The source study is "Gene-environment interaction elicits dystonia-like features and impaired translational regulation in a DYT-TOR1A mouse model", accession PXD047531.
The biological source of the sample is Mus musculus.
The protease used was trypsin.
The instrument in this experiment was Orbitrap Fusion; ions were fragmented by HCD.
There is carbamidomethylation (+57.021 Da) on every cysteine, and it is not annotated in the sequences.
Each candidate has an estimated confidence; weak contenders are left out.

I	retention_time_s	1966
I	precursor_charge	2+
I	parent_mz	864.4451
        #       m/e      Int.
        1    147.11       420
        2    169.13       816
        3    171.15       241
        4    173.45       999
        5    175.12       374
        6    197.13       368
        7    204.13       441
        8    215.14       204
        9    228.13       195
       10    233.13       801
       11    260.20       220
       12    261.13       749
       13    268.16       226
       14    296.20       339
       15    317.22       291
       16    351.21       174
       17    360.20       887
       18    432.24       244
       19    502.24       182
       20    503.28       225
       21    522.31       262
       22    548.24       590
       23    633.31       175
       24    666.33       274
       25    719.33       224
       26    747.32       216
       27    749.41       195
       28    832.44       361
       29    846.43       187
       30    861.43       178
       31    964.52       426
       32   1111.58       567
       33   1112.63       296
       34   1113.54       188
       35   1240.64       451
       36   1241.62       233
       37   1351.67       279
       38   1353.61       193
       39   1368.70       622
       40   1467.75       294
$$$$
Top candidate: M[Oxidation]LVQEFNTQVALYR, 0.99
PTMs: oxidation on M1
Chemical formula: C77H122N20O23S
Precursor error: +2.5 ppm
Protein match: Regulator of G-protein signaling 7-binding protein (Rgs7bp, Q8BQP9)
Protein positions: 55-68
Protein's organism: Mus musculus
Observed mass: 1726.876 Da
Residues the ladder does not order: M1-L2, N7-V10, A11-Y13
Peak assignments:
- 175.12: y1
- 197.13: b2-CH4SO
- 233.13: a2
- 261.13: b2
- 296.20: b3-CH4SO
- 360.20: b3
- 522.31: y4
- 964.52: y8
- 1111.58: y9
- 1240.64: y10
- 1351.67: y11-NH3
- 1368.70: y11
- 1467.75: y12